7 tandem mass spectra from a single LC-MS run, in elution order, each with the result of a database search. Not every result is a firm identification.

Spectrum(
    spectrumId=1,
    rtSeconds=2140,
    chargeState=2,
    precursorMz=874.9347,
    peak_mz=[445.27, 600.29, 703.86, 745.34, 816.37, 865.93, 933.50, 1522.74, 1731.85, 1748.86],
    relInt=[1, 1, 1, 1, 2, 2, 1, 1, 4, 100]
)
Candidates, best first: {"NLDKESEPDIYNAIK": "90%"}
Calculated monoisotopic mass: 1747.8628 Da | Backbone bonds with an ion: 5 of 14 | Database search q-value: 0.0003
Assigned peaks: 445.27 [y4]; 600.29 [b5]; 703.86 [y12^2+]; 745.34 [b13^2+]; 816.37 [b7]; 865.93 [precursor-H2O^2+]; 933.50 [y8]; 1748.86 [precursor]

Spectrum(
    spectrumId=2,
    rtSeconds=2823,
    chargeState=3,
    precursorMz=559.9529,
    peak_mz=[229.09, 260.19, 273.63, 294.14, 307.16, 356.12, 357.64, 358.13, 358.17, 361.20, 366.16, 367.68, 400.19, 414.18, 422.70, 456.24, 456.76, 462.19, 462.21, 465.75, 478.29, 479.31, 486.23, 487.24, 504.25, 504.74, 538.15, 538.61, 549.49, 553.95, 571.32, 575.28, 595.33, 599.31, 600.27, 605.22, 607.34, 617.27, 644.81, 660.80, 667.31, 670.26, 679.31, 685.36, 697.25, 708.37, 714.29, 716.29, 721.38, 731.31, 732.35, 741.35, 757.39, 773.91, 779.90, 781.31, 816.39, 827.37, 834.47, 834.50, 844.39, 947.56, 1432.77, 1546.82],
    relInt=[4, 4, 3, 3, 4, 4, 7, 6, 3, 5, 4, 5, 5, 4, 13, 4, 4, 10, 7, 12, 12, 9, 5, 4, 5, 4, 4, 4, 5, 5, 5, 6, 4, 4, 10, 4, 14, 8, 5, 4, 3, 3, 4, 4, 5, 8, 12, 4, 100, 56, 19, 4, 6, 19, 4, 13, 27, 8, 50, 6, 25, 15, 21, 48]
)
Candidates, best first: {"MNKDQNLINEFAIK": "99%"}
Calculated monoisotopic mass: 1676.8556 Da | Backbone bonds with an ion: 9 of 13 | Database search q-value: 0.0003
Assigned peaks: 357.64 [b6-NH3^2+]; 358.13 [internal DQN]; 361.20 [y6^2+]; 366.16 [b6^2+]; 414.18 [b7-NH3^2+]; 422.70 [b7^2+]; 462.19 [internal NEFA]; 478.29 [y4]; 486.23 [internal NKDQ]; 504.25 [internal INEF]; 553.95 [precursor-H2O^3+]; 595.33 [y10^2+]; 607.34 [y5]; 617.27 [b5]; 708.37 [y12-NH3^2+]; 714.29 [b6-NH3]; 721.38 [y6]; 731.31 [b6]; 757.39 [b13-H2O^2+]; 773.91 [y13^2+]; 816.39 [a7]; 827.37 [b7-NH3]; 834.47 [y7]; 844.39 [b7]; 947.56 [y8]; 1432.77 [y12]; 1546.82 [y13]

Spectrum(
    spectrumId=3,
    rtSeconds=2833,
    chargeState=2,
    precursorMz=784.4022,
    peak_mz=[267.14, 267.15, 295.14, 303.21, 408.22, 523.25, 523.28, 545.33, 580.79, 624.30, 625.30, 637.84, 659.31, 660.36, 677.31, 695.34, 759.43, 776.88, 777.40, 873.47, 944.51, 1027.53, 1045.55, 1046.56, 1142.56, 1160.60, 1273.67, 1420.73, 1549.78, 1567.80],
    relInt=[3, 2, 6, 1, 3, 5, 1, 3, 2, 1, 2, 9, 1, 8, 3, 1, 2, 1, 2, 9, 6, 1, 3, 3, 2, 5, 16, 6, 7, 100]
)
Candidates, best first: unassigned

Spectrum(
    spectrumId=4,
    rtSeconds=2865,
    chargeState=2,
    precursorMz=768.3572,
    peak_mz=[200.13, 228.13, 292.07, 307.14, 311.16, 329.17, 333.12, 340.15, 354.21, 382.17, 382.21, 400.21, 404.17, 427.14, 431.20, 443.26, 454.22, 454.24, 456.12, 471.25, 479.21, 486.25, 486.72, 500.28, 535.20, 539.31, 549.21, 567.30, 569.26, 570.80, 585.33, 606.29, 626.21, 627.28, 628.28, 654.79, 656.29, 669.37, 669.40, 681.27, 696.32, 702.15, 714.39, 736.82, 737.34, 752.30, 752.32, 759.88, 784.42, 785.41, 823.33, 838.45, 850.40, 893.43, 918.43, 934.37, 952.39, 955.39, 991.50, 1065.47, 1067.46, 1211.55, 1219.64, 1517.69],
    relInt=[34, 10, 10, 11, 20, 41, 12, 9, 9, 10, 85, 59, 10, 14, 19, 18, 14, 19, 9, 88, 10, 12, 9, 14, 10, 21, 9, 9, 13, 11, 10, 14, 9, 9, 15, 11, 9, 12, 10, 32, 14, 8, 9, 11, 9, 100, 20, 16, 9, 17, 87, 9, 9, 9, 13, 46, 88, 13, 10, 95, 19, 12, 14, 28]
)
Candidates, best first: {"(cam)-GLTAAIEAADQMC(cam)K": "75%", "something unlisted": "25%"}
Assigned peaks: 200.13 [a2]; 228.13 [b2]; 307.14 [y2]; 311.16 [b3-H2O]; 382.21 [b4-H2O]; 400.21 [b4]; 443.26 [a5]; 471.25 [b5]; 549.21 [y4-NH3]; 654.79 [y12^2+]; 681.27 [y5]; 752.30 [y6]; 784.42 [b8]; 823.33 [y7]; 934.37 [y8-H2O]; 952.39 [y8]; 1065.47 [y9]; 1211.55 [b12-H2O]

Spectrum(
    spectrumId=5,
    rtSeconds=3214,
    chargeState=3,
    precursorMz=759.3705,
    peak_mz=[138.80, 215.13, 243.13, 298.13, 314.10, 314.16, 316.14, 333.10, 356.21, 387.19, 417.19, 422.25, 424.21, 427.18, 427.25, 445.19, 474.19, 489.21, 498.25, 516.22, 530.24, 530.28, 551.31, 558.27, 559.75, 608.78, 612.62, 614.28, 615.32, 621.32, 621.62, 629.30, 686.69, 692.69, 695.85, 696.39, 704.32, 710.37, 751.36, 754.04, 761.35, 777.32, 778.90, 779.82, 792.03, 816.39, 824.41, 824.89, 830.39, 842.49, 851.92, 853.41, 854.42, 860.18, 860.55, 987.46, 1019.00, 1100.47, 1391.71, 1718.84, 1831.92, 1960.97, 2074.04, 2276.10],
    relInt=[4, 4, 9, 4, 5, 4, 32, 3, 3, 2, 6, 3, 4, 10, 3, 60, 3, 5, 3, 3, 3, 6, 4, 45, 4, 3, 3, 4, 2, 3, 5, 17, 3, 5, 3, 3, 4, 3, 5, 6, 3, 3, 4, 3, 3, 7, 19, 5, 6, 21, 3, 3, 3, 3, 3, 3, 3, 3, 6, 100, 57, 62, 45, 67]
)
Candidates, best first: {"SDIEIAQECEMQPITKIAEK": "70%", "something unlisted": "30%"}
Assigned peaks: 298.13 [b3-H2O]; 316.14 [b3]; 427.18 [b4-H2O]; 445.19 [b4]; 530.28 [a5]; 558.27 [b5]; 629.30 [b6]; 695.85 [y12^2+]; 751.36 [y13-H2O^2+]; 824.41 [y14^2+]; 1100.47 [b10-H2O]; 1718.84 [y15]; 1831.92 [y16]; 1960.97 [y17]; 2074.04 [y18]; 2276.10 [precursor]

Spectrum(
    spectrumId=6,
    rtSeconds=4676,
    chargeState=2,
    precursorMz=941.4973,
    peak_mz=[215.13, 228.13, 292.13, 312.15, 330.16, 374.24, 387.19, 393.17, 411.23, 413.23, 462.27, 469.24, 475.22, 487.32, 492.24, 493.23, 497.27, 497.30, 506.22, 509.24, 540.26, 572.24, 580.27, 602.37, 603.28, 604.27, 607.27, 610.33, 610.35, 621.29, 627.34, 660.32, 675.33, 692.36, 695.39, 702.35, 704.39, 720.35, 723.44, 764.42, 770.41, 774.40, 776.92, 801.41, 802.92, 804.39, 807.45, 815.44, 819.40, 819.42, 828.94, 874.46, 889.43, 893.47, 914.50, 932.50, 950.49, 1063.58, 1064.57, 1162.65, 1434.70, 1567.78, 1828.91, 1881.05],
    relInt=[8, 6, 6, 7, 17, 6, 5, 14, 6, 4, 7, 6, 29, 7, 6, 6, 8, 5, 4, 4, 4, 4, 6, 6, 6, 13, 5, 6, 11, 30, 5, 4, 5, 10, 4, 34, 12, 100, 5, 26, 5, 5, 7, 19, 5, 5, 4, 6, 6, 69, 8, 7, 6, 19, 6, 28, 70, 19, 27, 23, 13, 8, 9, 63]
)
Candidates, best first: not identified

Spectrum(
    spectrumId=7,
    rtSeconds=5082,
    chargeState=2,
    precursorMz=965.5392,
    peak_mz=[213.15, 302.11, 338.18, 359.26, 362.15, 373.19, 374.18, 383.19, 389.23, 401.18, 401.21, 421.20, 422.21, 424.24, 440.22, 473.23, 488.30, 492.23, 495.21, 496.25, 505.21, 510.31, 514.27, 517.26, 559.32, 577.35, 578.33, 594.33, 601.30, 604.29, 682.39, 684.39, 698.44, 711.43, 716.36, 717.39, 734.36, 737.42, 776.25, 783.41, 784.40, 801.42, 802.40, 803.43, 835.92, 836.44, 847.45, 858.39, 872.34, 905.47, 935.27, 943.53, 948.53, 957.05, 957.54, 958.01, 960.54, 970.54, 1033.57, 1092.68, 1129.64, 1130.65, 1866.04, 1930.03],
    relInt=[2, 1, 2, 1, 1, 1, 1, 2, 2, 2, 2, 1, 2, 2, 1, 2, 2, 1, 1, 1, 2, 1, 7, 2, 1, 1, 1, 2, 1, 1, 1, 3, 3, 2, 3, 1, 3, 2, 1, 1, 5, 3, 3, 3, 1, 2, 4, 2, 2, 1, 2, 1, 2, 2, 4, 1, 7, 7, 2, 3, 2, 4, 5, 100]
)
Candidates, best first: {"IYGSALELIGNTPLVE(me)VK": "40%", "something unlisted": "60%"}
Assigned peaks: 389.23 [y3]; 421.20 [b4]; 488.30 [y4]; 492.23 [b5]; 698.44 [y6]; 716.36 [b7-H2O]; 734.36 [b7]; 847.45 [b8]; 957.05 [precursor-NH3^2+]; 957.54 [precursor-NH3^2+ M+1]; 960.54 [b9]; 970.54 [y9]

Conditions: The digestion used trypsin.